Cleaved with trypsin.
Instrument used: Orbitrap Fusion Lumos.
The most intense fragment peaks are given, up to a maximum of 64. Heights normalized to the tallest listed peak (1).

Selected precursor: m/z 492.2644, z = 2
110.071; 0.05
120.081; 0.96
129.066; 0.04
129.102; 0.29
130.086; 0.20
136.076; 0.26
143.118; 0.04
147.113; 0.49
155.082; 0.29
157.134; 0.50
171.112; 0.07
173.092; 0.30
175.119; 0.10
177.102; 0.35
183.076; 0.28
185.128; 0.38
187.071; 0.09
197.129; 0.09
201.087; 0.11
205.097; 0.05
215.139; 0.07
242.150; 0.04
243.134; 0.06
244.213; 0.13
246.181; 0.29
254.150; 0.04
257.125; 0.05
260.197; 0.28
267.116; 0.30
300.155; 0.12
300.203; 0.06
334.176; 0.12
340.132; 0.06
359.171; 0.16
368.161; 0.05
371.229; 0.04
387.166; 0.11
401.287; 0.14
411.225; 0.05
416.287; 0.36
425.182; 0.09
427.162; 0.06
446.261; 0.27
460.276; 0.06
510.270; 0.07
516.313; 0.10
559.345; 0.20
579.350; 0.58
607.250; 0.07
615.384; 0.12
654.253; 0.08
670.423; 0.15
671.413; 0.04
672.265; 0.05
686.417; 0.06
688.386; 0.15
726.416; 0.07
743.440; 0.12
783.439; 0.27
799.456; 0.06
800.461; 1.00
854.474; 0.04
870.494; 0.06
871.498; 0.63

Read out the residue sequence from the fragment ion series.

The precursor at m/z 492.2644, charge 2+, has a neutral mass of 982.514 Da.

The y ladder begins at 19.018 (water plus a proton) and is read from the C-terminus:
y1 147.113: +128.095 = K
y2 246.181: +99.068 = V
y4 416.287: +170.106 = a gap, perhaps A + V, or G + L/I
y5 579.350: +163.063 = Y
y6 726.416: +147.066 = F
y7 783.439: +57.023 = G
y8 854.474: +71.035 = A
From the end of the y ladder to the whole peptide (MH+): 129.05 = E

These singly charged ions give only part of the sequence: EAGFY<170.106>VK.

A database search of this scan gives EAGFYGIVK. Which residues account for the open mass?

170.106 Da is GI, whose residues add up to 170.106.
Whole peptide: calculated 982.512 Da, measured 982.514.

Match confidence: 0.99
Fragment annotation:
imm(F)	120.081
y1-H2O+	129.102
y1-NH3+	130.086
imm(Y)	136.076
y1+	147.113
a2+	173.092
b2-H2O+	183.076
b2+	201.087
y2+	246.181
int(YGI)	334.176
int(GFY)	368.161
b4-H2O+	387.166
y4+	416.287
int(GFYG)	425.182
y5+	579.350
b6-H2O+	607.250
y6+	726.416
y7+	783.439
y8+	854.474
Likely also present: LAEPLAELK (2+), giving b2+ 185.128, y2+ 260.197, b4+ 411.225, y4+ 460.276, y7+ 799.456, y8+ 870.494